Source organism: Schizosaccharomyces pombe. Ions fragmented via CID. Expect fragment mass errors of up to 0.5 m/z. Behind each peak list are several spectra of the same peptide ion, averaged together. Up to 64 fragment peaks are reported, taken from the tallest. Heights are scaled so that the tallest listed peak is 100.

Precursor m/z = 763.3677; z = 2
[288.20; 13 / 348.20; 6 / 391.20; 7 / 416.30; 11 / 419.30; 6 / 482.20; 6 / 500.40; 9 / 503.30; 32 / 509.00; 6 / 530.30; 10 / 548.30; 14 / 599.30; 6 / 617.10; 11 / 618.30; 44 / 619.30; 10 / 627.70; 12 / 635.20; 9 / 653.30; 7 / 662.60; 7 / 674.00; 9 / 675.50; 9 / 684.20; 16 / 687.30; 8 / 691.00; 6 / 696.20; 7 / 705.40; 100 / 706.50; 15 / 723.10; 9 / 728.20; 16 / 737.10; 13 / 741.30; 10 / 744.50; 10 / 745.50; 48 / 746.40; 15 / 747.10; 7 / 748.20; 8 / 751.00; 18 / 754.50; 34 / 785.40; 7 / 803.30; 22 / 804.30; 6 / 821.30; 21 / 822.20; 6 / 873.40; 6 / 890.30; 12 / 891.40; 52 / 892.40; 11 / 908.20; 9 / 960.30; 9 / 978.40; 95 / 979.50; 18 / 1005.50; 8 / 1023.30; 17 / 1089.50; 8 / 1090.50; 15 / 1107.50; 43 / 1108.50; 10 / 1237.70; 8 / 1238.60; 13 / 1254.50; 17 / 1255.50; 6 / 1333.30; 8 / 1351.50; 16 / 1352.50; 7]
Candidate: ASLFESWSDSQLR
Posterior probability: 99%
Elemental formula: C67H100N18O23
Source protein: Stress response protein ish1 (ish1, Q9Y7X6)
Location: 125-137
Species: Schizosaccharomyces pombe
Stretches of unproven order: A1-L3
What each peak is:
* 288.20 = y2 +LR
* 416.30 = y3 +Q
* 503.30 = y4 +S
* 618.30 = y5 +D
* 705.40 = y6 +S
* 891.40 = y7 +W
* 978.40 = y8 +S
* 1107.50 = y9 +E
* 1254.50 = y10 +F
* 627.70 = y10²⁺
* 419.30 = b4
* 548.30 = b5 +E
* 635.20 = b6 +S
* 821.30 = b7 +W
* 1023.30 = b9 +SD
* 1238.60 = b11 +SQ
* 1351.50 = b12 +L
* 687.30 = y6-H2O
* 873.40 = y7-H2O
* 1089.50 = y9-H2O
* 1090.50 = y9-NH3
* 675.50 = y11-H2O²⁺
* 530.30 = b5-H2O
* 803.30 = b7-H2O
* 890.30 = b8-H2O
* 1005.50 = b9-H2O
* 391.20 = a4
* 754.50 = precursor-H2O²⁺
* 619.30 = y5 isotope
* 706.50 = y6 isotope
* 804.30 = b7-H2O isotope
* 822.20 = b7 isotope
* 892.40 = y7 isotope
* 979.50 = y8 isotope
* 1108.50 = y9 isotope
* 1255.50 = y10 isotope
* 1352.50 = b12 isotope